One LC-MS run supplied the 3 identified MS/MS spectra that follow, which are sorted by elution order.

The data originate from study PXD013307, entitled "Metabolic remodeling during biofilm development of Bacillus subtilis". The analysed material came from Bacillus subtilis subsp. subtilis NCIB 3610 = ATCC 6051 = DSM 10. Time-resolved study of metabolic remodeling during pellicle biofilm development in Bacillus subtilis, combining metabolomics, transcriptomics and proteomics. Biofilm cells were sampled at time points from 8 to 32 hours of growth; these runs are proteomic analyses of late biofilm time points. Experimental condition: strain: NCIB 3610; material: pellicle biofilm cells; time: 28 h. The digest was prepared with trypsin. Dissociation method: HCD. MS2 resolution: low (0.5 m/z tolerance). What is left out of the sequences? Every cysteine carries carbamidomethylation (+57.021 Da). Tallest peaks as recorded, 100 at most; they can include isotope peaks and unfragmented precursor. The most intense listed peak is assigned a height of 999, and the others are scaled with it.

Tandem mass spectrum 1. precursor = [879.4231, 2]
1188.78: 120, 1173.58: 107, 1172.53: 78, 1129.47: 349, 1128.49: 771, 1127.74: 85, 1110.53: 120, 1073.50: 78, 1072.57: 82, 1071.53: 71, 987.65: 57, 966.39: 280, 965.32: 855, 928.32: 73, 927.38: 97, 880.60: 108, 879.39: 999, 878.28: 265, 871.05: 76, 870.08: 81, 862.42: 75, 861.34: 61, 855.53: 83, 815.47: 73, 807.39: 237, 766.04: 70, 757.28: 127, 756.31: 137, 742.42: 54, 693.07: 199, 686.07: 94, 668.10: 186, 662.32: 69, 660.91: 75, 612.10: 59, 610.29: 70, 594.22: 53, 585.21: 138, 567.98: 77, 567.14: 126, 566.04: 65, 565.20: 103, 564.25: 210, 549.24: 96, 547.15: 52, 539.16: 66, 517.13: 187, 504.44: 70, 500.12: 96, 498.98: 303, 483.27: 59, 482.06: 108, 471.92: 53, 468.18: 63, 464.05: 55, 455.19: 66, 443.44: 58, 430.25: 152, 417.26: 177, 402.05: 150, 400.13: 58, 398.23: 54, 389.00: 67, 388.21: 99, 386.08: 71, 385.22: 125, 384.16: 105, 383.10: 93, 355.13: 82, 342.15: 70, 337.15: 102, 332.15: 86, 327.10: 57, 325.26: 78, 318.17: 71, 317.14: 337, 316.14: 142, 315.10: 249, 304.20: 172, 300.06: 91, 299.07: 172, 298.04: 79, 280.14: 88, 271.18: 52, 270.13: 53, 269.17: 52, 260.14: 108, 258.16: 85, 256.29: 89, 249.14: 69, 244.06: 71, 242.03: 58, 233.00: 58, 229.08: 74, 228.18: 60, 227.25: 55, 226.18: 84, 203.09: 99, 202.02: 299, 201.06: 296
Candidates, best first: {"SINSDLYSANEFIQ[+0.9840]R": "firm, 99%"}
Source protein: Fructosamine deglycase FrlB (frlB, O32157) | Precursor neutral mass: 1756.832 Da
Assignments:
b2 201.06
b3-NH3 298.04
y2 304.20
b3 315.10
b4-H2O 384.16
b4-NH3 385.22
y3-NH3 400.13
b4 402.05
y3 417.26
b5-H2O 498.98
b5 517.13
y4-NH3 547.15
y4 564.25
y4 M+1 565.20
b6-H2O 612.10
y6 807.39
y7-NH3 861.34
b8-H2O 862.42
y8 965.32
y8 M+1 966.39
y9 1128.49
y9 M+1 1129.47

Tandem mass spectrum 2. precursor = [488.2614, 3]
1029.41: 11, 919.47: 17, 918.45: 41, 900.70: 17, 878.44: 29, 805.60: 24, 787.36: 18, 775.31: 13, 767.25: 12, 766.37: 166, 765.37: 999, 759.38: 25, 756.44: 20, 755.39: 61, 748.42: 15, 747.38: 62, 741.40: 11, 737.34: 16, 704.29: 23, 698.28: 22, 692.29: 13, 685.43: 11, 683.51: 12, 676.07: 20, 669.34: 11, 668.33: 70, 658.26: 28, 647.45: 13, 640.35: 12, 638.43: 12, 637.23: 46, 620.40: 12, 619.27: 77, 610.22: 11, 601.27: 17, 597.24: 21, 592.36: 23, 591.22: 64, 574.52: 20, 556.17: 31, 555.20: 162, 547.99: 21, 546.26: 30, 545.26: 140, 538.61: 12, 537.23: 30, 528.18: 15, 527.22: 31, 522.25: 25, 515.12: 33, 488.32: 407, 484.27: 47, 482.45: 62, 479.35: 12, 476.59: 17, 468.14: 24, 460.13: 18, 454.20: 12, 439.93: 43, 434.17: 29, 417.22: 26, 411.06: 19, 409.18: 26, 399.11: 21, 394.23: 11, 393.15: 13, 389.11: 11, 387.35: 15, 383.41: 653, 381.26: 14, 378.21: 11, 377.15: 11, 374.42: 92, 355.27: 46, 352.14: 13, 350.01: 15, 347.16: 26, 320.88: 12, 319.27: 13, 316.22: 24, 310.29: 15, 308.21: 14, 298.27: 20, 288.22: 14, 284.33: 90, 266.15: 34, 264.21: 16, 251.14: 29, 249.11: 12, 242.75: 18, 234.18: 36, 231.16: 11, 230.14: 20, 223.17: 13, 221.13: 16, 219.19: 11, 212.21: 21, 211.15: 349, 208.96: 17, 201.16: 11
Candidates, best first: {"PAFTQYGTLHLSK": "firm, 99%"}
Source protein: Uncharacterized NAD(P)H oxidoreductase YrkL (yrkL, P54439) | Precursor neutral mass: 1461.762 Da
Assignments:
y2 234.18
b3 316.22
y3 347.16
b7-H2O++ 374.42
b7++ or y10+++ 383.41
b4 417.22
y4 484.27
b5-H2O 527.22
b5 545.26
b5 M+1 546.26
y10++ 574.52
b7-H2O 747.38
b7-H2O M+1 748.42
y7 755.39
y7 M+1 756.44
b7 765.37
b7 M+1 766.37
y8 918.45
y8 M+1 919.47

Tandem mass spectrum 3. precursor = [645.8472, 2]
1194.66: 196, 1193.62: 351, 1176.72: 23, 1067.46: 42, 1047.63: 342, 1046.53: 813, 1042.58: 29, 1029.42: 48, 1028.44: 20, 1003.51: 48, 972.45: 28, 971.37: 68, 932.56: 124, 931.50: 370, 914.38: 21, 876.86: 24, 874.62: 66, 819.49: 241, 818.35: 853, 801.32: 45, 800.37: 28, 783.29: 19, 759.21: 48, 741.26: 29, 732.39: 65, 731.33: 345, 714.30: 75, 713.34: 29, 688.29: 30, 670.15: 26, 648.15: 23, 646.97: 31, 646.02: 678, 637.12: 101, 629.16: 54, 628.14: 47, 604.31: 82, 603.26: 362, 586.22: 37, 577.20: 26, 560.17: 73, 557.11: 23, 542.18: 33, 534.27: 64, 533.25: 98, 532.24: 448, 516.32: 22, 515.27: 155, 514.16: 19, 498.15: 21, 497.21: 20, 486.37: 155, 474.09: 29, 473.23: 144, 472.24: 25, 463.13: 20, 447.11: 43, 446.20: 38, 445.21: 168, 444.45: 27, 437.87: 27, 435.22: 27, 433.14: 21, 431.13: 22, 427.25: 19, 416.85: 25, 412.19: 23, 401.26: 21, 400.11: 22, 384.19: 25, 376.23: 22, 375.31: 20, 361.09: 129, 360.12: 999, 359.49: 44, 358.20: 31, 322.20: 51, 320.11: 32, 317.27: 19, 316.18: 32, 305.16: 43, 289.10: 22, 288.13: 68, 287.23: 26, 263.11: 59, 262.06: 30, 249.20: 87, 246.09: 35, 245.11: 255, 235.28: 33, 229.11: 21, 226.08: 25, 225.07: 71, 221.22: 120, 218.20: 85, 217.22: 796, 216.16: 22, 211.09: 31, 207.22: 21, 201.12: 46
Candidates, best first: {"PFDLSQAPLFR": "firm, 99%"}
Precursor neutral mass: 1289.680 Da
Assignments:
a2 217.22
b2 245.11
y2-NH3 305.16
y2 322.20
b3 360.12
b3 M+1 361.09
y3 435.22
a4 445.21
b4 473.23
b4 M+1 474.09
y4-NH3 515.27
y4-NH3 M+1 516.32
y4 532.24
y4 M+1 533.25
b5-H2O 542.18
b5 560.17
y5 603.26
y5 M+1 604.31
prec-H2O++ 637.12
b6 688.29
y6 731.33
y6 M+1 732.39
b7-H2O 741.26
y7-H2O 800.37
y7 818.35
y7 M+1 819.49
y8 931.50
y8 M+1 932.56
y9-H2O 1028.44
y9 1046.53
y9 M+1 1047.63
y10 1193.62
y10 M+1 1194.66